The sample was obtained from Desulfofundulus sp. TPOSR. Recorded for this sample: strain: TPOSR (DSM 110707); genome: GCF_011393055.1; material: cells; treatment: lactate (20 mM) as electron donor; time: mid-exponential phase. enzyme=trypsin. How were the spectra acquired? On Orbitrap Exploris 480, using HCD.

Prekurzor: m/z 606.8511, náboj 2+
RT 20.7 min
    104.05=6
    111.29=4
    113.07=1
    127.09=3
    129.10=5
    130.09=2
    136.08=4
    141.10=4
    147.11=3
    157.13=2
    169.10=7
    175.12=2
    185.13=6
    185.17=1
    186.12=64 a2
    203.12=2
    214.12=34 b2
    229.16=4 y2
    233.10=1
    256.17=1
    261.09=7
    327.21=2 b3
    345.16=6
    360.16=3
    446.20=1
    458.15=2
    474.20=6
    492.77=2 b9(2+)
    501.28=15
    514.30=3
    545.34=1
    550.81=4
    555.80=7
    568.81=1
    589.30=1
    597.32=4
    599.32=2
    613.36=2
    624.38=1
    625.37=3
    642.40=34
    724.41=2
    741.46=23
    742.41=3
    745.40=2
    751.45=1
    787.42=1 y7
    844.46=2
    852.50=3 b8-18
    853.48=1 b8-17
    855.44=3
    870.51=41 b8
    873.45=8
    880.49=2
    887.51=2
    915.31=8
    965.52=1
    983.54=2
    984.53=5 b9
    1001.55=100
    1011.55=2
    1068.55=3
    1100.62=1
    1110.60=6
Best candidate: VNIVLHGHNPI
Match confidence: 85%
PTMs: none
Elemental formula: C55H89N17O14
Precursor error: +8.4 ppm
Matched intensity: 32%
From protein: Carbon monoxide dehydrogenase (SAMN02745219_00985, A0A1M6DNM0)
Order taken from the database: V1-N2, L5-H8, P10-I11